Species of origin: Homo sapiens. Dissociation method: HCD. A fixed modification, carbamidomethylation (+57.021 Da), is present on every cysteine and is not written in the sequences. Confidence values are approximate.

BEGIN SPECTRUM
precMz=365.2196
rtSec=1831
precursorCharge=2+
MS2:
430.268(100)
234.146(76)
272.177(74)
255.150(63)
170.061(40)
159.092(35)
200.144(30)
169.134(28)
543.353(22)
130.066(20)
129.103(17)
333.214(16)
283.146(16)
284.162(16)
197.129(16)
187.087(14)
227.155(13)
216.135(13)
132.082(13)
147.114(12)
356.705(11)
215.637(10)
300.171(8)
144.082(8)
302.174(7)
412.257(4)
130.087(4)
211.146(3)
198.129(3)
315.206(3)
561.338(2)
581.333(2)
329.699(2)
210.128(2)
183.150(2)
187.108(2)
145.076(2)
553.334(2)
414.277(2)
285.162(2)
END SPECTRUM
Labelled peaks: {"y1-H2O": 129.10, "y1-NH3": 130.09, "y1": 147.11, "immonium W": 159.09, "int PV-CO": 169.13, "int LP-CO": 183.15, "int VS": 187.11, "int PV": 197.13, "int LP": 211.15, "y4(2+)": 215.64, "y2-H2O": 216.14, "y2": 234.15, "y5(2+)": 272.18, "int PVS": 284.16, "b2": 300.17, "y3-H2O": 315.21, "y3": 333.21, "p-NH3(2+)": 356.71, "y4-H2O": 412.26, "y4": 430.27, "y5": 543.35}
Suggested sequence: WLPVSK
Match confidence: 99%
Mods: none
Formula: C36H56N8O8
Calculated monoisotopic mass: 728.4221 Da
Precursor error: +3.5 ppm
Backbone bonds with an ion: 5 of 5